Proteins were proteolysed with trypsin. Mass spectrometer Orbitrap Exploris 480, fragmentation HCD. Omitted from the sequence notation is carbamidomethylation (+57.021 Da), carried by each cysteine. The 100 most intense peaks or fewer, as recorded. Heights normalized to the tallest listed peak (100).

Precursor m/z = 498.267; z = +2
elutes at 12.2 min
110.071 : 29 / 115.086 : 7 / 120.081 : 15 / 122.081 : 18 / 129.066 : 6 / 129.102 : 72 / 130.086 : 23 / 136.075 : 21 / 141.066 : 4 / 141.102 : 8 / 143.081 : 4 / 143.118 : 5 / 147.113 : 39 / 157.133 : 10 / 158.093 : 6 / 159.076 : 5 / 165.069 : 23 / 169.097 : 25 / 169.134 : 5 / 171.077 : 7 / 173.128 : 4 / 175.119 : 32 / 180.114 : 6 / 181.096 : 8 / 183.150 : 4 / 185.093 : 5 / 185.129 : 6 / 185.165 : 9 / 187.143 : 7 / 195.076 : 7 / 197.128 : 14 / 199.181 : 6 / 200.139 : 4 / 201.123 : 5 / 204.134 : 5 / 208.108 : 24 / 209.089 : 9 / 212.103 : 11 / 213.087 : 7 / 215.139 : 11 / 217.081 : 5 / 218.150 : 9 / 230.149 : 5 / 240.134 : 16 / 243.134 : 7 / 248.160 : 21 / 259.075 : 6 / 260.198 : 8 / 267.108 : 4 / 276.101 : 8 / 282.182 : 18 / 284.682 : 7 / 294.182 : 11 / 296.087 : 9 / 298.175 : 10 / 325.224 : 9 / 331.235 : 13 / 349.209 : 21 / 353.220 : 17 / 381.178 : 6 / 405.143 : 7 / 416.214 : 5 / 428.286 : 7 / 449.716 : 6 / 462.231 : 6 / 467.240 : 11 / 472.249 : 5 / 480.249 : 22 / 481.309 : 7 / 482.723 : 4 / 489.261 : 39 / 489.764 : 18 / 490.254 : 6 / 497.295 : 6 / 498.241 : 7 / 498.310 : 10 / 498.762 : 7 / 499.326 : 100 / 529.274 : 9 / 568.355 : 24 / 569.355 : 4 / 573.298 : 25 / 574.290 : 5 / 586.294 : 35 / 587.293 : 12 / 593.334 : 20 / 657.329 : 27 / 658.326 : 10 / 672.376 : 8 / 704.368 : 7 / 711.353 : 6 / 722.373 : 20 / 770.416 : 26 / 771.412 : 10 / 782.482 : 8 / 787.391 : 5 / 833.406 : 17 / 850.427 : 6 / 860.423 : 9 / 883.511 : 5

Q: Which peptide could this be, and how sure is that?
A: QPLAGGPAER
Confidence: 99%

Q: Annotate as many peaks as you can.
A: 175.119: y(1), 472.249: y(4), 529.274: y(5), 586.294: y(6), 657.329: y(7), 770.416: y(8), 158.093: y(1)-NH3, 850.427: y(9)-NH3, 208.108: b(2)-H2O, 209.089: b(2)-NH3, 489.261: precursor-H2O²⁺, 489.764: precursor-H2O²⁺ M+1, 587.293: y(6) M+1, 658.326: y(7) M+1, 771.412: y(8) M+1

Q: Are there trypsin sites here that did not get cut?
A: No site was missed.

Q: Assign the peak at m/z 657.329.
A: Peak at m/z 657.329, assigned y(7): the last 7 residues (AGGPAER), charge 1+.